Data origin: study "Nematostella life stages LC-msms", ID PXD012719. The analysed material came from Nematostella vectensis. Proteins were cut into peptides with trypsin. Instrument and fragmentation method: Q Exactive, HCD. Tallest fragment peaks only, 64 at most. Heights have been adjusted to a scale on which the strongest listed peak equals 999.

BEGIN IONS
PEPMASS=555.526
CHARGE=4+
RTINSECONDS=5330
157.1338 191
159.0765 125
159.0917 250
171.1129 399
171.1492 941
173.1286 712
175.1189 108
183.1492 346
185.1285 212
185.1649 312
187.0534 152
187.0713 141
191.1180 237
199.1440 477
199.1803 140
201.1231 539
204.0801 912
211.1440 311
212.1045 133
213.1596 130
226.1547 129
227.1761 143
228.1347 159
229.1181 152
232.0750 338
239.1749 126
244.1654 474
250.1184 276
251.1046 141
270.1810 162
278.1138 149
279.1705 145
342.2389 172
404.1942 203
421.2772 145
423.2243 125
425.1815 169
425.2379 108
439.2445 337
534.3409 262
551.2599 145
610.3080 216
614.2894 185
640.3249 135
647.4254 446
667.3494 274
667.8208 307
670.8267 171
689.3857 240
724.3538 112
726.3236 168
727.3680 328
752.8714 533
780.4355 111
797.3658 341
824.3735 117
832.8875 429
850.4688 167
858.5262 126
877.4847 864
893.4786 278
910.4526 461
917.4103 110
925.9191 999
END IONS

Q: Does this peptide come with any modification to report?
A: Reportable modification: yes; carbamidomethylation on C7 and carbamidomethylation on C17.

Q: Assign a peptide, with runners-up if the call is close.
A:
1. VVAVGEC(+57.02)GLDFDRLHFC(+57.02)PK (99%)

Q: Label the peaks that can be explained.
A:
ion	m/z
y15(2+)	925.9191
a2	171.1492
y12(2+)	752.8714
b2	199.1440
y2	244.1654
y13(2+)	832.8875
y10(2+)	667.8208
y9(2+)	610.3080
y3	404.1942
b3	270.1810
internal-AVG	228.1347
y4	551.2599
y2-H2O	226.1547
y13-NH3(2+)	824.3735
y11(2+)	724.3538
y15-NH3(2+)	917.4103

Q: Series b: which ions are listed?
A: b2 and b3.

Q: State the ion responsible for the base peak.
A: The peak at m/z 925.9191 is y15(2+): the last 15 residues (GECGLDFDRLHFCPK), charge 2+.

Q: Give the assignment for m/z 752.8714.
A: The m/z 752.8714 peak is y12(2+), meaning the last 12 residues (GLDFDRLHFCPK), charge 2+.

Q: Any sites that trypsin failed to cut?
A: 1: after R13.